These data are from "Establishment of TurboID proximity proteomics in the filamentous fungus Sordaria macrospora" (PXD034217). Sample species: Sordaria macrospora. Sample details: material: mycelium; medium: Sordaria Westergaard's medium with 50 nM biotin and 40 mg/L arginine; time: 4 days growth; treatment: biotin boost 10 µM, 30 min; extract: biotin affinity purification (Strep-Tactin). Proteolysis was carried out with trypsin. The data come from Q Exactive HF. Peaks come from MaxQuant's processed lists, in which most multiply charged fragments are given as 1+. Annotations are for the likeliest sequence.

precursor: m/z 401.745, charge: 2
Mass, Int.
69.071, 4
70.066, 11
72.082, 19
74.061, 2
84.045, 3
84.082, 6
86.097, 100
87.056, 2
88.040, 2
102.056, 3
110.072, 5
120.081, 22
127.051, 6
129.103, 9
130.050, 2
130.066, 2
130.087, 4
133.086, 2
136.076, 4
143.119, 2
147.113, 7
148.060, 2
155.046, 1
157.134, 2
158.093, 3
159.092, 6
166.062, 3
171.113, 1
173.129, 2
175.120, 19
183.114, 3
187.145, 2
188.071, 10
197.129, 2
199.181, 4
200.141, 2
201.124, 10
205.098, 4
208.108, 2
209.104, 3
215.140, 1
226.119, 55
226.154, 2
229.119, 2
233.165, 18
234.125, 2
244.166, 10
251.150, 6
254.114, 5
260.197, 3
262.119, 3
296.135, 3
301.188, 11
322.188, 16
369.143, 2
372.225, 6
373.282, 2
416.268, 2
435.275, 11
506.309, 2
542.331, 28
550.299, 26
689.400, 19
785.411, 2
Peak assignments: immonium P at 70.066 | immonium K-NH3 at 84.082 | immonium L/I at 86.097 | immonium F at 120.081 | y1-H2O at 129.103 | y1-NH3 at 130.087 | GL-CO internal at 143.119 | y1 at 147.113 | GL internal at 171.113 | FG internal at 205.098 | AGP internal at 226.119 | y2-H2O at 226.154 | a2 at 233.165 | y2 at 244.166 | y3 at 301.188 | y4 at 372.225 | y6 at 542.331 | y7 at 689.400
Top candidate: IFGLAGPK
Estimated confidence: near certain, 99%
From protein: AP-2 complex subunit alpha (SMACR_09495, A0A8S8ZK12); Protein's organism: Sordaria macrospora; Observed mass: 801.475 Da; Order not shown by the fragments: G3-L4